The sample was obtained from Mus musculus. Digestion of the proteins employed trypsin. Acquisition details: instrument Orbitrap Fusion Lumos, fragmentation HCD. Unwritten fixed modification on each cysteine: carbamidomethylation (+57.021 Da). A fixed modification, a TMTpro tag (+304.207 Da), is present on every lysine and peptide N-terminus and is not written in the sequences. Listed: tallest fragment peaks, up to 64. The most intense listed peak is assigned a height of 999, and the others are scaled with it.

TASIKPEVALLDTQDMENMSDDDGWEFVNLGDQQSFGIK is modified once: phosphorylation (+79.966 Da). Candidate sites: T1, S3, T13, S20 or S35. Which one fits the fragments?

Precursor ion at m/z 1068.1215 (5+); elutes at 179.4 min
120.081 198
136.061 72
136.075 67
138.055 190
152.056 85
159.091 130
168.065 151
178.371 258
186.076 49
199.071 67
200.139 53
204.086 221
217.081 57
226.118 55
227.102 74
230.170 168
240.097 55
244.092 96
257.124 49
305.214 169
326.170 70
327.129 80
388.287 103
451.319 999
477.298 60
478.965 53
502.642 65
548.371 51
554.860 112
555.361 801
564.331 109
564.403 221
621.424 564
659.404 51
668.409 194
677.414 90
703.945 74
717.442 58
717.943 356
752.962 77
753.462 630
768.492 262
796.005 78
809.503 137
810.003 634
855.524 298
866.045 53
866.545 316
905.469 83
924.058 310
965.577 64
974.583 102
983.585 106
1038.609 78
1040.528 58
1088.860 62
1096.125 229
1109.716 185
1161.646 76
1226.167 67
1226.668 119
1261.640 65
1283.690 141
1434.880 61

b13 2+ at 974.583, b14 2+ at 1038.609 and b15 2+ at 1096.125 will fit S20 but will not fit T13. The signal assigned to y5 at 855.524, y8 at 1226.668 and y9 at 1283.690 is compatible with S20 and not with S35. The evidence from b5 2+ at 555.361, b9 2+ at 753.462 and b10 2+ at 810.003 fits S20 and not S3. It sits on S20: TASIKPEVALLDTQDMENMS[Phospho]DDDGWEFVNLGDQQSFGIK.

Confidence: 0.99
Labelled peaks: y1 at 451.319, y2 at 564.403, y3 at 621.424, y4 at 768.492, y5 at 855.524, y6 at 983.585, y8 at 1226.668, y9 at 1283.690, b2 at 477.298, b3 at 564.331, b4 at 677.414, b5 at 1109.716, b5 2+ at 555.361, b7 2+ at 668.409, b8 at 1434.880, b8 2+ at 717.943, b9 2+ at 753.462, b10 2+ at 810.003, b11 2+ at 866.545, b12 2+ at 924.058, b13 2+ at 974.583, b14 2+ at 1038.609, b15 2+ at 1096.125, b16 2+ at 1161.646, b17 2+ at 1226.167, y6-H2O at 965.577, b4-H2O at 659.404, internal DT-H2O at 199.071, internal DT at 217.081, internal PE at 227.102, internal QD at 244.092, internal QQ at 257.124, internal PEV at 326.170, imm. F at 120.081, imm. W at 159.091, whole tag at 305.214